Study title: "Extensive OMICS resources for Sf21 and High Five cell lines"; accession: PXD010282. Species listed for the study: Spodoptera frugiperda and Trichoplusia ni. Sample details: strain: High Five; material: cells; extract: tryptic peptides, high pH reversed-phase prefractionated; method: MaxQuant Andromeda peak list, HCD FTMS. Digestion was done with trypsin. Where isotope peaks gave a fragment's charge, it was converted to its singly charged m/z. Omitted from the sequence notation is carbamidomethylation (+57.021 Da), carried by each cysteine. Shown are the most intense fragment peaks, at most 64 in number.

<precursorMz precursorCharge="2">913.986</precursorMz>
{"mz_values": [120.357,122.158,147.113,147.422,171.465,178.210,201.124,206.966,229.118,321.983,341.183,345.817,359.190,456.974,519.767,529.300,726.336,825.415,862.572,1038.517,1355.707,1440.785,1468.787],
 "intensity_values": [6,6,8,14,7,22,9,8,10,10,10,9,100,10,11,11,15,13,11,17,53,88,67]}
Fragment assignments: 147.11 (y1), 201.12 (int VE-CO), 229.12 (int VE), 341.18 (y3-H2O), 359.19 (y3), 519.77 (b9²⁺), 529.30 (y5), 726.34 (b6), 825.42 (b7), 1038.52 (b9), 1355.71 (b12), 1440.79 (a13), 1468.79 (b13)
ID: ERPVEDVVNLFGLPDK
Confidence: strong, 90%
Chemical formula: C82H131N21O26; Calculated mass: 1825.9574 Da; Cleavages seen: 7 of 15; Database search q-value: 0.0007; Observed mass: 1825.957 Da